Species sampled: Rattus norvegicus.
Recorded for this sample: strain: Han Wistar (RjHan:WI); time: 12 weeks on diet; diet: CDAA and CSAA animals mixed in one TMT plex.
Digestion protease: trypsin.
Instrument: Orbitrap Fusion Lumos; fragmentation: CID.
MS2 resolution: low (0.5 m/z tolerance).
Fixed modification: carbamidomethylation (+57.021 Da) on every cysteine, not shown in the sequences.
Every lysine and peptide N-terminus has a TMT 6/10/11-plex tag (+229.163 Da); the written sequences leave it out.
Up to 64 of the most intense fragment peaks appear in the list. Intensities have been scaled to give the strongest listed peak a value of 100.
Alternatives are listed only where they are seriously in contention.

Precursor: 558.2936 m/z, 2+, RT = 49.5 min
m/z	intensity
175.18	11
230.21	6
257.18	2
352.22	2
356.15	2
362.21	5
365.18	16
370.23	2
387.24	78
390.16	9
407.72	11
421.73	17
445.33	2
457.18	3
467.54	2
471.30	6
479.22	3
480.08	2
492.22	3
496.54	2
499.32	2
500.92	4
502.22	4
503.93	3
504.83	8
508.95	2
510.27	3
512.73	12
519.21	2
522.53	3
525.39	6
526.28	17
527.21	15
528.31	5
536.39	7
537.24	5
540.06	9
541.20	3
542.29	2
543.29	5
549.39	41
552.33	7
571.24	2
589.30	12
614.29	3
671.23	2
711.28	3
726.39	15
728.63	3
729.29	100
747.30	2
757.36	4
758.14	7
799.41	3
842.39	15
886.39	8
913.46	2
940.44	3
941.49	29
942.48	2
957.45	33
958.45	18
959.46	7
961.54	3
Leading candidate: CHSDIVR
Reliability: 99%
PTMs: only the fixed ones
Calculated monoisotopic mass: 1114.5756 Da
Precursor mass error: -2.7 ppm
Bonds covered: 6 of 6
Precursor neutral mass: 1114.573 Da
Order taken from the database: none
Matched peaks:
* 729.29 = b4
* 387.24 = y3
* 549.39 = p-H2O++
* 941.49 = b6
* 421.73 = b5++
* 365.18 = b4++
* 842.39 = b5
* 726.39 = y6
* 527.21 = b2
* 589.30 = y5
* 175.18 = y1
* 390.16 = b1
* 362.21 = a1
* 528.31 = b2 13C
* 502.22 = y4
* 711.28 = b4-H2O
* 614.29 = b3
* 913.46 = a6
* 499.32 = a2
* 370.23 = y3-NH3
* 257.18 = y2-NH3
* 942.48 = b6 13C
* 571.24 = y5-H2O